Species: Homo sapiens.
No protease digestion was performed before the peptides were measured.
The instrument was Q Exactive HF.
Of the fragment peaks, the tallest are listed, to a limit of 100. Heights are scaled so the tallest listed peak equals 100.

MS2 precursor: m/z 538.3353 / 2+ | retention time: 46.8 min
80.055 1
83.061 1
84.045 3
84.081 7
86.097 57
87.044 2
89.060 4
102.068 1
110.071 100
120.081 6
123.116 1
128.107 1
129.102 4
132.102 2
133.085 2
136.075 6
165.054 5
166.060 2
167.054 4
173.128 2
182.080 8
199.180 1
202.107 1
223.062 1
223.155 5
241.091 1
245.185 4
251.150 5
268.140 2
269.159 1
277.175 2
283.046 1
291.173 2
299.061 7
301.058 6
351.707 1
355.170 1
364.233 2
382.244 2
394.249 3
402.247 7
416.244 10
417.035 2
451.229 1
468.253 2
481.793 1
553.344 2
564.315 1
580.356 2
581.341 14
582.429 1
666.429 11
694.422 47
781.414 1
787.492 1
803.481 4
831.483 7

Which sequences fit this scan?
(pyro)-QRSIILHLI
How sure: very high
Could also be: nothing close

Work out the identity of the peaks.
y1 = 132.102, y2 = 245.185, y3 = 382.244, b2 = 268.140, b3 = 355.170, b4 = 468.253, b5 = 581.341, b5²⁺ = 291.173, b6 = 694.422, b7 = 831.483, b7²⁺ = 416.244, y3-H2O = 364.233, b4-NH3 = 451.229, b5-NH3 = 564.315, a1 = 84.045, a5 = 553.344, a6 = 666.429, a7 = 803.481, LH-CO internal = 223.155, LH internal = 251.150, imm. L/I = 86.097, imm. H = 110.071